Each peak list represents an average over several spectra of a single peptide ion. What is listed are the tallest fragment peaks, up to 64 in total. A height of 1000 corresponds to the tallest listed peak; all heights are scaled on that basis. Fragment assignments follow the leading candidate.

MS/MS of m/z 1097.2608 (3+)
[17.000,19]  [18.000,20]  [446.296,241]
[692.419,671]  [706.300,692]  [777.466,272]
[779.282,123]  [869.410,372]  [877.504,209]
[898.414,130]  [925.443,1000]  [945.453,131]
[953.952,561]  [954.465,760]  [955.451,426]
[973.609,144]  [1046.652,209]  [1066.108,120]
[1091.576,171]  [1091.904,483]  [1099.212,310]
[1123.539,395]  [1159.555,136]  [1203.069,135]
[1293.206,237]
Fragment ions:
446.296 y4+
973.609 y9+
692.419 y13++
777.466 y15++
1066.108 y20++
706.300 b6+
925.443 b17++
953.952 b18++
1123.539 b21++
945.453 b18-NH3++
1091.576 precursor-NH3+++
954.465 b18++ isotope
1091.904 precursor-NH3+++ isotope
Peptide: FIDNTDPAGIDHQIAQLGPELATTLVIVISK 0.90
Modifications: none
Chemical formula: C148H241N37O47
Monoisotopic mass: 3288.7606 Da
Share of listed intensity explained: 71%

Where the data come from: Sample source (organism): Zea mays. Fragmentation was carried out by CID.